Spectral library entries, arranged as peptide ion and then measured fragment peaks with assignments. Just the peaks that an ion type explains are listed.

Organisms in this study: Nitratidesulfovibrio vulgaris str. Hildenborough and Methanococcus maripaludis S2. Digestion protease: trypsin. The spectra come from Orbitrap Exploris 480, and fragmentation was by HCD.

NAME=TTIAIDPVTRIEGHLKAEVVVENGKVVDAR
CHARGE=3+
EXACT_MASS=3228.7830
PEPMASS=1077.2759
Peak m/z	rel_int %	label
246.157	100.0	y2
1071.597	47.7	p-NH3+++
1185.669	44.9	y11
1086.596	42.4	y10
1023.077	38.5	b19++
1492.835	38.4	b28++
973.543	37.7	b18++
1308.248	32.9	y24++
987.527	28.0	y9
387.225	26.2	b4
1484.819	26.2	y14
909.023	24.0	b17++
858.483	23.6	y8
1122.154	20.2	b21++
809.455	18.2	b15++
1071.264	18.1	p-H2O+++
752.913	18.0	b14++
1413.794	17.9	y13
1365.757	16.2	y25++
1284.734	16.0	y12
298.178	14.6	b3-H2O
744.444	12.3	y7
900.019	12.2	b17-H2O++
175.121	11.6	y1
1310.743	10.5	b12
806.960	10.2	y15++
203.103	9.8	b2
615.340	9.2	b6
1243.691	9.1	b23++
559.323	8.5	y5
960.541	8.4	y18++
863.505	8.0	y16++
316.187	8.0	b3
1422.299	7.7	y26++
460.256	7.1	y4
361.185	6.7	y3
1457.817	6.2	y27++
1336.250	6.2	b25++
1612.925	6.2	y15
Confidence in the match: very strong, 99%

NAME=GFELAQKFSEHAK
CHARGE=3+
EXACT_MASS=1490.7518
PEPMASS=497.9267
Peak m/z	rel_int %	label
177.103	100.0	a2
120.081	62.7	immonium F
644.340	51.0	y11++
129.103	36.3	y1-H2O
579.819	36.1	y10++
523.276	31.0	y9++
718.354	30.7	y6
635.334	30.0	y11-H2O++
205.098	29.0	b2
846.447	22.0	y7
571.286	19.2	y5
479.246	16.0	y8-NH3++
102.055	13.0	immonium E
218.151	12.2	y2
147.113	10.5	y1
157.134	10.4	int. LA-CO
355.209	9.2	y3
110.072	8.9	immonium H
334.140	8.7	b3
478.751	8.0	y8-H2O++
1045.543	7.9	y9
185.129	7.2	int. LA
130.086	7.2	y1-NH3
101.071	6.9	immonium Q
Confidence in the match: very strong, 99%

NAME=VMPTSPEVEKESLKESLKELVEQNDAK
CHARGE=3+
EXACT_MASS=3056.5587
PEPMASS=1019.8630
Peak m/z	rel_int %	label
1272.177	100.0	y22++ isotope
203.122	89.8	a2
943.163	75.7	y25+++
1271.676	34.4	y22++
1315.693	32.5	y23++ isotope
268.130	31.5	int. PTS-H2O
1414.254	31.4	y25++
231.117	27.9	b2
1045.529	25.4	y9
1306.171	21.9	b23++
218.151	20.2	y2
704.324	18.8	y6
286.141	16.8	int. PTS
916.483	16.5	y8
129.103	15.5	y1-H2O
803.394	13.3	y7
1173.618	13.0	y10
1405.740	12.9	y25-NH3++
575.281	11.5	y5
1315.191	11.1	y23++
1045.080	9.9	y18++ isotope
1263.169	8.3	y22-NH3++
147.113	7.6	y1
447.222	7.0	y4
1109.098	7.0	y19++
1365.731	7.0	y24++
1044.576	6.4	y18++
Confidence in the match: very strong, 99%

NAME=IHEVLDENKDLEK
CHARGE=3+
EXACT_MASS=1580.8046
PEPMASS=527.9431
Peak m/z	rel_int %	label
490.248	100.0	y12+++
251.151	57.3	b2
129.102	54.0	y1-H2O
147.113	41.4	y1
666.340	32.4	y11++
110.071	30.6	immonium H
479.263	29.2	b4
380.193	27.9	b3
130.087	25.1	y1-NH3
734.868	24.4	y12++
990.476	23.0	y8
504.267	22.3	y4
201.124	20.9	int. EV-CO
552.283	19.2	y9++
223.156	18.2	a2
229.119	18.0	int. EV
267.109	17.2	int. HE
102.055	17.1	immonium E
707.374	16.9	b6
389.240	16.6	y3
429.222	16.5	y7-H2O++
1103.561	16.2	y9
373.707	15.6	y6++
597.294	14.3	b10++
657.334	13.9	y11-H2O++
746.408	13.4	y6
601.819	12.9	y10++
632.365	12.4	y5
438.228	11.9	y7++
875.448	10.1	y7
258.146	9.9	y2-H2O
366.177	9.6	int. HEV
495.743	8.3	y8++
592.350	8.2	b5
276.156	8.0	y2
Confidence in the match: very strong, 99%